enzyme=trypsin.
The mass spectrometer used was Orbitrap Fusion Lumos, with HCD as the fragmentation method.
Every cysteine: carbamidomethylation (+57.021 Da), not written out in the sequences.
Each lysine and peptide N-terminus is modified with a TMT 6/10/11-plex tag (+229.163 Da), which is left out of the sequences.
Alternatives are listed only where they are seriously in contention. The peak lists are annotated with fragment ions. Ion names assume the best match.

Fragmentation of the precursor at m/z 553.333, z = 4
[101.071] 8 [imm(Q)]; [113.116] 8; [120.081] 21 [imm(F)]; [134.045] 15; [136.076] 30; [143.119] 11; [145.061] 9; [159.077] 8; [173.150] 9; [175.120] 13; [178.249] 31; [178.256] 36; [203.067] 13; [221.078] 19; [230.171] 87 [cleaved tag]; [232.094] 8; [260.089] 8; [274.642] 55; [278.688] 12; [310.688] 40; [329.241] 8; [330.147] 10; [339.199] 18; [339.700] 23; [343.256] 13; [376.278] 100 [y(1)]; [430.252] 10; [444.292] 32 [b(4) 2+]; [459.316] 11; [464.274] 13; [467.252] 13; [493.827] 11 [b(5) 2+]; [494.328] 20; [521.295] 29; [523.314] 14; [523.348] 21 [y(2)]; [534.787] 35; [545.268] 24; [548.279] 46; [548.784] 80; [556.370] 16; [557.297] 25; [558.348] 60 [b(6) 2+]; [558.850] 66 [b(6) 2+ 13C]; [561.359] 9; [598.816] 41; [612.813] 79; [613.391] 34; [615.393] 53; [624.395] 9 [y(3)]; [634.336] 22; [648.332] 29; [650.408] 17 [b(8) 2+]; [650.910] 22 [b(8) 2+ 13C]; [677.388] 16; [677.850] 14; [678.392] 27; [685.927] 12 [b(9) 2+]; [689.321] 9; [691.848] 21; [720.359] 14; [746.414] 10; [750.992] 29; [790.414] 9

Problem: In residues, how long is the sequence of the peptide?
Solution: Residue count: 14.

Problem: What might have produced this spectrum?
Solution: KATQVELAATDTFK
Match confidence: 99%